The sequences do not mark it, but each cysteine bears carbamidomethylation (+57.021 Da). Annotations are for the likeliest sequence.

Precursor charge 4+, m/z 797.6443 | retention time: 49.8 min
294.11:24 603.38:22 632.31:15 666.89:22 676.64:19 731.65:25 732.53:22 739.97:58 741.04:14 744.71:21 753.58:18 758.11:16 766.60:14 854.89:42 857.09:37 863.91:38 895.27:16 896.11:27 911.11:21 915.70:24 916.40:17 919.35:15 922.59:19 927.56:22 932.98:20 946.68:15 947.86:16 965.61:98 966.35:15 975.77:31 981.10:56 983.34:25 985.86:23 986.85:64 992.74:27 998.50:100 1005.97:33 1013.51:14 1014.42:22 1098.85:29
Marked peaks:
  998.50 y26³⁺
  965.61 y25³⁺ or b26³⁺
  739.97 b13²⁺
  863.91 b15²⁺
  983.34 y17²⁺
  294.11 y2 or b3
  603.38 y5
  916.40 y8
  758.11 b20³⁺
  919.35 y16²⁺
Possible sequences:
  GHVLFRPTVSQQQSCPTCSTSLLN(+0.98)GHFK [20%]
  GHVLFRPTVSQQQSCPTCSTSLLNGHFK with an M+1 precursor [10%]
  other [70%]

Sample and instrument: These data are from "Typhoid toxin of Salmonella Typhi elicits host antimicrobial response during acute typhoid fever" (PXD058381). Sample organism: Homo sapiens. Experimental condition: material: blood plasma, immunodepleted of 14 abundant proteins. Enzymatic digestion was performed using trypsin. Mass spectrometer LTQ Orbitrap Elite, fragmentation CID. Fragment masses are of low resolution, good to about 0.5 m/z.